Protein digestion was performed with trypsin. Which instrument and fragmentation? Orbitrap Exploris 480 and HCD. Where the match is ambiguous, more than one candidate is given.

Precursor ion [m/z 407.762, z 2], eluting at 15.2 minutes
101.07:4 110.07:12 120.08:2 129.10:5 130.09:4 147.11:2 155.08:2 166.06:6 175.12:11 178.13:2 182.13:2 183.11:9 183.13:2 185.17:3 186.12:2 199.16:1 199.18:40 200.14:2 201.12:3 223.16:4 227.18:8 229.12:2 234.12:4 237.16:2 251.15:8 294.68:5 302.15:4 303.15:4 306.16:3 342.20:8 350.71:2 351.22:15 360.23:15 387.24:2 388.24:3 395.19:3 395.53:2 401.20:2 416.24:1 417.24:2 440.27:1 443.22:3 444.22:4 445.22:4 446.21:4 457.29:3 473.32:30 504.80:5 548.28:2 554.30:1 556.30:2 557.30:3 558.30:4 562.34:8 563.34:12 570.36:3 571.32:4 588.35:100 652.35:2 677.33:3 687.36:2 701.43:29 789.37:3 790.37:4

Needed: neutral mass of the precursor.
Take the m/z, subtract 1.00728, multiply what remains by 2, and you get 813.509 Da.

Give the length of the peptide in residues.
It has 7 residues.

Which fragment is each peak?
175.12 y1 | 360.23 y3 | 473.32 y4 | 237.16 y4++ | 588.35 y5 | 294.68 y5++ | 701.43 y6 | 351.22 y6++ | 227.18 b2 | 342.20 b3 | 571.32 y5-NH3 | 199.18 a2 | 186.12 internal GK | 201.12 internal LD-CO | 229.12 internal LD

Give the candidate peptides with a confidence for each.
- LLDIGKR, probability 95%
- LLDLGKR, probability 5%
The sequence fits with Ile and with Leu.

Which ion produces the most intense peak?
The signal at m/z 588.35 is annotated y5: the last 5 residues (DIGKR), charge 1+.

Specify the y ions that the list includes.
y1, y3, y4, y5 and y6.